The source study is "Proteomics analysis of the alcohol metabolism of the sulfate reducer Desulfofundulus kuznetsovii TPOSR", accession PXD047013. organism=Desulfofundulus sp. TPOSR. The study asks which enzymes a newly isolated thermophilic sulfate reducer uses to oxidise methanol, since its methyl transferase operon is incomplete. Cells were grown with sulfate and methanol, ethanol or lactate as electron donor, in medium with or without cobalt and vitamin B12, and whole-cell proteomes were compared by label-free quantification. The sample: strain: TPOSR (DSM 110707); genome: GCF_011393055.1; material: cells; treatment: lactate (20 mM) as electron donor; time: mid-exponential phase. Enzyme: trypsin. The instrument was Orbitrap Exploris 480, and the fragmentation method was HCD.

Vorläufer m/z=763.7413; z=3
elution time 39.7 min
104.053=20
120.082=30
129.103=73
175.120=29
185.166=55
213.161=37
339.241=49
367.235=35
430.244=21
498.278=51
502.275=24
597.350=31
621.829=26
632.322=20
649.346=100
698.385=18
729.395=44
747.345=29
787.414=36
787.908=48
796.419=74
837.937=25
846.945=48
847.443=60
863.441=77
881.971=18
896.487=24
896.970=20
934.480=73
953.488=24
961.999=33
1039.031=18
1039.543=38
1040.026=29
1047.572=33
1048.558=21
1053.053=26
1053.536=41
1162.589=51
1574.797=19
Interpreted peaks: y1 +R = 175.120, y4 +QQA = 502.275, y5 +F = 649.346, y7 +VD = 863.441, y8 +A = 934.480, y9 +L = 1047.572, y10 +D = 1162.589, y14(2+) = 796.419, y15(2+) +T = 846.945, y16(2+) +V = 896.487, y17(2+) +M = 961.999, y19(2+) +T[-18.0106]A = 1039.031, b2 +VL = 213.161, b4 +T[-18.0106]A = 367.235, b5 +M = 498.278, b6 +V = 597.350, b12(2+) = 621.829, y5-NH3 = 632.322, y6-NH3 = 747.345, y14-NH3 = 1574.797, y14-H2O(2+) = 787.414, y14-NH3(2+) = 787.908, y15-H2O(2+) = 837.937, y17-NH3(2+) = 953.488, a2 = 185.166, a4 = 339.241, PFGK internal = 430.244, M immonium = 104.053, F immonium = 120.082, y15(2+) iso1 = 847.443
Ranked matches: {"VLT[-18.0106]AMVTPFGKDLAVDFQQAR": "very likely"}
Modifications: dehydration on T3
Molecular formula: C104H165N27O29S
Theoretical neutral mass: 2288.1987 Da
Explained intensity: 79%
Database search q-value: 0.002
Protein: 4-hydroxy-tetrahydrodipicolinate synthase (dapA, A0A1M6B6J5)
Neutral mass: 2288.202 Da